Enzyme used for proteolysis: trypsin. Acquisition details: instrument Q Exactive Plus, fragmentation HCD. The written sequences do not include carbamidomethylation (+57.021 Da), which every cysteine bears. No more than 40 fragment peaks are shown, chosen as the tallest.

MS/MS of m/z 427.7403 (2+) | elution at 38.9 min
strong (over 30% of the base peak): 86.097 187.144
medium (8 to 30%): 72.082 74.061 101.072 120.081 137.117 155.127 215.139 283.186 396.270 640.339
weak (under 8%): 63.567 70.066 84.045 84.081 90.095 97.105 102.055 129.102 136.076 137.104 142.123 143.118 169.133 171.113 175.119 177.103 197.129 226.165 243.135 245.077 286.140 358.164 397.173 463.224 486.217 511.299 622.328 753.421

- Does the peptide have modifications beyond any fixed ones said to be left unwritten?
  Yes. Reportable: a heavy SILAC label on K8.

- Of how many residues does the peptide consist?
  8 residues long.

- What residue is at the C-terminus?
  It is lysine (K).

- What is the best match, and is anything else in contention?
  TLEDLGAK[Label:13C(6)15N(2)] (near certain)

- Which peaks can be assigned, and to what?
  74.061 -> a1, 84.045 -> E-H2O immonium, 86.097 -> L/I immonium, 102.055 -> E immonium, 137.117 -> y1-H2O, 143.118 -> int LG-CO, 155.127 -> y1, 171.113 -> int LG, 187.144 -> a2, 197.129 -> b2-H2O, 215.139 -> b2, 226.165 -> y2, 243.135 -> int LE, 245.077 -> int ED, 283.186 -> y3, 286.140 -> int DLG, 358.164 -> int LED, 396.270 -> y4, 511.299 -> y5, 622.328 -> y6-H2O, 640.339 -> y6, 753.421 -> y7

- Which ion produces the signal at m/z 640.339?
  You are looking at y6 at m/z 640.339, which corresponds to the last 6 residues (EDLGAK), charge 1+.

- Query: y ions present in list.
  y1, y2, y3, y4, y5, y6 and y7.